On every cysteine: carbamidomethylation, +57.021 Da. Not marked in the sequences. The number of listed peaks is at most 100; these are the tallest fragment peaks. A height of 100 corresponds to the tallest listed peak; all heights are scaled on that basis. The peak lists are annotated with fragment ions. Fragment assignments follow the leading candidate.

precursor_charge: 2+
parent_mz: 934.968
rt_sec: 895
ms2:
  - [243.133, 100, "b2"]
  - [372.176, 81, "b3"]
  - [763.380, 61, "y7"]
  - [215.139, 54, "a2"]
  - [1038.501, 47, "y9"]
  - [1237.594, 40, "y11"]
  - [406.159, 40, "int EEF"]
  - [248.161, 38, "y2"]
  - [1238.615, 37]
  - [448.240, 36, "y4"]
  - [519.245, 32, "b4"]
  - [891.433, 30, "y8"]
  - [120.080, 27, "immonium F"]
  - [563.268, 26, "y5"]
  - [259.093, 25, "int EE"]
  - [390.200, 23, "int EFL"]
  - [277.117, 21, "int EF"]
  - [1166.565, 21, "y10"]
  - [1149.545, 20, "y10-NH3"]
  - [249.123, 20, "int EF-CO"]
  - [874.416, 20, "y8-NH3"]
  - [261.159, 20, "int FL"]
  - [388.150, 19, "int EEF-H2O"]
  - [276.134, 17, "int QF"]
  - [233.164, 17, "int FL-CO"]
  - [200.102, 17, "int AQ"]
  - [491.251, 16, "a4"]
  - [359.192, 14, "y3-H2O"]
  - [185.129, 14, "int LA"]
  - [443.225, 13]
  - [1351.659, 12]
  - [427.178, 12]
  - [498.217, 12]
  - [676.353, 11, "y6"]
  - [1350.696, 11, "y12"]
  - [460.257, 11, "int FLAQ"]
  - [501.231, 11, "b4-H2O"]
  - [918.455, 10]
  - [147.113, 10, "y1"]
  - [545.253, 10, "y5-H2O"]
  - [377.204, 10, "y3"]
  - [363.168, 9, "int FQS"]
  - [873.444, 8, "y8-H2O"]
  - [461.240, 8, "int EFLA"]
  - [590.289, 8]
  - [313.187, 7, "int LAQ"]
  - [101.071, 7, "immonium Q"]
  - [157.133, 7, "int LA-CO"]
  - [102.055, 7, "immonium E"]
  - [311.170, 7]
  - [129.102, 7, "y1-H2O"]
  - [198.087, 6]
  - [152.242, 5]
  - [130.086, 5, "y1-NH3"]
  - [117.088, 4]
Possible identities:
1. IEEFLAQFQSLDAETK	firm
Mods: none
Calculated monoisotopic mass: 1867.9204 Da
Measured neutral mass: 1867.921 Da

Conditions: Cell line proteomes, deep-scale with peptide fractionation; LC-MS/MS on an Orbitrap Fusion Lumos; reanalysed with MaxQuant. Digestion of the proteins employed trypsin. Run on Orbitrap Fusion Lumos.